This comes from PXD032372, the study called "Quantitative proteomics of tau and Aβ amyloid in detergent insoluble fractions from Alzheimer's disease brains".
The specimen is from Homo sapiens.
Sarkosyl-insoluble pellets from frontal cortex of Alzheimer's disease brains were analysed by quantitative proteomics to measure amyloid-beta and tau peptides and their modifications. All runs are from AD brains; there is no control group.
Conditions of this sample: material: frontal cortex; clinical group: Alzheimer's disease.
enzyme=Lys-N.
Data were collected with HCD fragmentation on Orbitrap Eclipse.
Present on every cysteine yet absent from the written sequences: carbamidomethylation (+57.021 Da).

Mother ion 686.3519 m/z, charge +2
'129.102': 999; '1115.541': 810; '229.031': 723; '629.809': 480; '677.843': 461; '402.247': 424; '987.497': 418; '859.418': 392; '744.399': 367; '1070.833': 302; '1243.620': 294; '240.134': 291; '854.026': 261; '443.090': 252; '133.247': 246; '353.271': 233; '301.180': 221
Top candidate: KQQQDQVDRNI, probability 0.99
Modifications: none
Formula: C55H94N20O21
Calculated monoisotopic mass: 1370.6902 Da
Precursor mass error: -0.7 ppm
Share of listed intensity explained: 48%
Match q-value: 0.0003
Residues the ladder does not order: Q6-D8, R9-I11
Fragment ions: 1115.541: y9; 677.843: precursor-17^2; 402.247: y3; 987.497: y8; 859.418: y7; 744.399: y6; 1243.620: y10; 240.134: b2-17